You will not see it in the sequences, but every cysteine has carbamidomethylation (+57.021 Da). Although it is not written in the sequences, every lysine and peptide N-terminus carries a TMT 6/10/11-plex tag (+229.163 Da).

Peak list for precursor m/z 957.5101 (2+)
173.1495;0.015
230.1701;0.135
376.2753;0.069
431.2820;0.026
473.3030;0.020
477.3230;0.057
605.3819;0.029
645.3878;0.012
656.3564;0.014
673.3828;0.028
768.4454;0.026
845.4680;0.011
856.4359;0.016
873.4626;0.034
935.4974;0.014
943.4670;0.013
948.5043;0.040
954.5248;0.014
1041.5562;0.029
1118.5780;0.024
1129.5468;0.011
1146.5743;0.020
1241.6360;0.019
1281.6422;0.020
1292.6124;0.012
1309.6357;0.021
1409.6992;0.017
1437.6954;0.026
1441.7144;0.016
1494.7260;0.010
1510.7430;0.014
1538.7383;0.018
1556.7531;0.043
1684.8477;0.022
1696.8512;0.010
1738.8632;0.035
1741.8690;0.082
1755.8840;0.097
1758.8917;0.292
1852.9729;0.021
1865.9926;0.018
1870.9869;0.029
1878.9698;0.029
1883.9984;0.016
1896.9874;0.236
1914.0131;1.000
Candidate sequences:
1. SRAEAESWYQTK (0.99)
Elemental formula: C79[13C]8H134N20[15N]2O26 | Theoretical neutral mass: 1913.0049 Da | Precursor error: +0.4 ppm | Matched intensity: 64% | Bond coverage: 8 of 11 | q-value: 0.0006
Explained peaks:
precursor: 1914.0131
whole tag: 230.1701
y1: 376.2753
y2: 477.3230
precursor-H2O²⁺: 948.5043
b6: 873.4626
y6: 1041.5562
y3: 605.3819
b4: 673.3828
b10: 1437.6954
y4: 768.4454
a8: 1118.5780
b9: 1309.6357
a9: 1281.6422
b8: 1146.5743
b2: 473.3030
y8: 1241.6360
b11: 1538.7383
a10: 1409.6992
y10: 1441.7144
b6-NH3: 856.4359
b4-NH3: 656.3564
a11: 1510.7430
y5: 954.5248
b7-NH3: 943.4670
b9-NH3: 1292.6124
a4: 645.3878
a6: 845.4680
b8-NH3: 1129.5468

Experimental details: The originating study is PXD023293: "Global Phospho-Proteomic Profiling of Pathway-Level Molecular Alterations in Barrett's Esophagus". The biological material was derived from Homo sapiens. Sample details: material: esophageal biopsy; multiplexed: Barrett's esophagus, paired adjacent normal and non-Barrett's control biopsies. The proteins were cleaved with trypsin. Data acquired on Q Exactive HF-X. Where isotope peaks gave a fragment's charge, it was converted to its singly charged m/z.